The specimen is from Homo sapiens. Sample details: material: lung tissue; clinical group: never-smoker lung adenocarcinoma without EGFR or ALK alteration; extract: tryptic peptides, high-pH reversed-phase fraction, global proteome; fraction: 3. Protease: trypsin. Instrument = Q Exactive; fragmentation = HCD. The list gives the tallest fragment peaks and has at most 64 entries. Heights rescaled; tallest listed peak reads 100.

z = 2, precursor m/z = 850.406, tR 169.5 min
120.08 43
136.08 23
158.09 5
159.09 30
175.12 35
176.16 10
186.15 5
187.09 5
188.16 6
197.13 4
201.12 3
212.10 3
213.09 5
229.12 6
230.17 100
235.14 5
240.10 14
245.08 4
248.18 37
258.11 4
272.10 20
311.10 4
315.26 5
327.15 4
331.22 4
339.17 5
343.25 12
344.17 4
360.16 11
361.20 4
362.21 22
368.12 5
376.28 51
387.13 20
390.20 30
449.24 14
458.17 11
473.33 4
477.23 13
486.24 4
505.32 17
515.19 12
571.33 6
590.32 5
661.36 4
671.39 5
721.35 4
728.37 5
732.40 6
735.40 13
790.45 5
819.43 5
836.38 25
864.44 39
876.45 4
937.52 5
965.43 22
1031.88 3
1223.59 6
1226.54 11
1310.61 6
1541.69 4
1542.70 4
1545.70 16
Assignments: [(230.17, "cleaved tag"), (120.08, "Imm-F"), (864.44, "y6"), (175.12, "y1"), (159.09, "Imm-W"), (390.20, "b1"), (836.38, "b5"), (362.21, "a1"), (965.43, "b6"), (449.24, "a2"), (735.40, "y5"), (477.23, "b2"), (1226.54, "b8"), (360.16, "PFD internal"), (1310.61, "y10"), (1223.59, "y9"), (158.09, "y1-NH3"), (361.20, "y2"), (721.35, "b4"), (344.17, "y2-NH3")]
Match: [+229.1629]-C[+57.0215]SPFDEFNLWR
Conf.: near certain
Alternatives: none found
PTMs: a TMT 6/10/11-plex tag on the N-terminus and carbamidomethylation on C1
Backbone bonds with an ion: 8 of 10
Species: Homo sapiens
Measured neutral mass: 1698.797 Da
Order taken from the database: P3-F4, F7-N8